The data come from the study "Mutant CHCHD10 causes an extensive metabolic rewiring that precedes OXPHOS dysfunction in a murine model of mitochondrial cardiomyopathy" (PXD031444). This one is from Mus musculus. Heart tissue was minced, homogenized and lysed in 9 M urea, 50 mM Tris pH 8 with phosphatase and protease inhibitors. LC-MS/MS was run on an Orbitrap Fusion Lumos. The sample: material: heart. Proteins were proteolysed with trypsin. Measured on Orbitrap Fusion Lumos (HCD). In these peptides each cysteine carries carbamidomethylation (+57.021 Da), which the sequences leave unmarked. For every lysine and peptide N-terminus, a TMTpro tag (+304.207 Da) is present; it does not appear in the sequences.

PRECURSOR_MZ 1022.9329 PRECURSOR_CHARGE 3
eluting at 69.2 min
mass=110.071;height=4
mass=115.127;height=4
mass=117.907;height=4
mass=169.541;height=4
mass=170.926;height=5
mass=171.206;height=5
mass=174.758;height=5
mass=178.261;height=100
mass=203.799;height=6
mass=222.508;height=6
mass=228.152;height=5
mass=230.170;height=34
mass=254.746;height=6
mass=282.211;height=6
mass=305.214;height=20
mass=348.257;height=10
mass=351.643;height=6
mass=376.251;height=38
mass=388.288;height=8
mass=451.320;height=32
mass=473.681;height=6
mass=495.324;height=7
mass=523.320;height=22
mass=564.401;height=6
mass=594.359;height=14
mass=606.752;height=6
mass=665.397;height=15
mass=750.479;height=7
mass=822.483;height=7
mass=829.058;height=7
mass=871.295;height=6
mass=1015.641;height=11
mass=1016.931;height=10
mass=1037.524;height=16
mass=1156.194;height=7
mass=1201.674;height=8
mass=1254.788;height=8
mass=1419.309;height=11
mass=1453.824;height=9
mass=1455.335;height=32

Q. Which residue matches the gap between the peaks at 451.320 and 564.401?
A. gap=113.081; residue=leucine or isoleucine (L/I); residue mass=113.084

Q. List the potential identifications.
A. AFAAQEDLEKTKEELK, probability 99%

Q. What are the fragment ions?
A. 376.251 is b1; 451.320 is y1; 523.320 is b2; 305.214 is intact tag; 1037.524 is b7; 665.397 is b4; 594.359 is b3; 1015.641 is y9^2+; 1016.931 is precursor-H2O^3+; 348.257 is a1; 1254.788 is y5; 822.483 is y4; 495.324 is a2; 564.401 is y2

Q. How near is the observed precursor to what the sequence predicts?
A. The m/z should be 1022.9324 in theory, so the error is +0.4 ppm.

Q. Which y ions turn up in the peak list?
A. y1, y2, y4, y5 and y9.